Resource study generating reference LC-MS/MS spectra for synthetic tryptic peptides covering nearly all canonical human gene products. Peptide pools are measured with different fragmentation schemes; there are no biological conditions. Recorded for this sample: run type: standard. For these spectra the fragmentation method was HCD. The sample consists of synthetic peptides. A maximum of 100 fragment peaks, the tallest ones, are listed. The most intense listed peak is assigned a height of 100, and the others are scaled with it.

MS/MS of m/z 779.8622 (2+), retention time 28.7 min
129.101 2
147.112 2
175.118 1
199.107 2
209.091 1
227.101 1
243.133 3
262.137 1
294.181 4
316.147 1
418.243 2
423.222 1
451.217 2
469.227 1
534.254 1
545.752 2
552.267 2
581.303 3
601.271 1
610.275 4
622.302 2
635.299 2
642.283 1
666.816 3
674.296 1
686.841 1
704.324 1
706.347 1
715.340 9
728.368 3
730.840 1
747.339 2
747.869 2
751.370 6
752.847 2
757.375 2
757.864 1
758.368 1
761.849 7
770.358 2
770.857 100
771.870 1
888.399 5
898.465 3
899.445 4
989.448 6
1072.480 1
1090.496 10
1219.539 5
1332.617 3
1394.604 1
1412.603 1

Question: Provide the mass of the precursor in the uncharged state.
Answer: Neutral mass = 2 × (m/z − 1.00728) = 1557.710 Da.

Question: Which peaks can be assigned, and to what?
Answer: {"y1": 147.112, "y2": 262.137, "y3": 418.243, "y4": 581.303, "y5": 728.368, "y6": 888.399, "y7": 989.448, "y8": 1090.496, "y8^2": 545.752, "y9": 1219.539, "y9^2": 610.275, "y10": 1332.617, "y10^2": 666.816, "y11^2": 715.340, "b2": 227.101, "b4": 469.227, "b11": 1412.603, "y1-18": 129.101, "y8-18": 1072.480, "y9-18^2": 601.271, "y11-18^2": 706.347, "b2-18": 209.091, "b4-18": 451.217, "b5-18": 552.267, "b11-18": 1394.604, "a2": 199.107, "precursor-18^2": 770.857, "int. LE": 243.133}

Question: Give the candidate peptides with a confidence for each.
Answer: EPLETTC(cam)FYRDK
Confidence in the match: 99%

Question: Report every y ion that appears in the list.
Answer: y1, y2, y3, y4, y5, y6, y7, y8, y9, y10 and y11.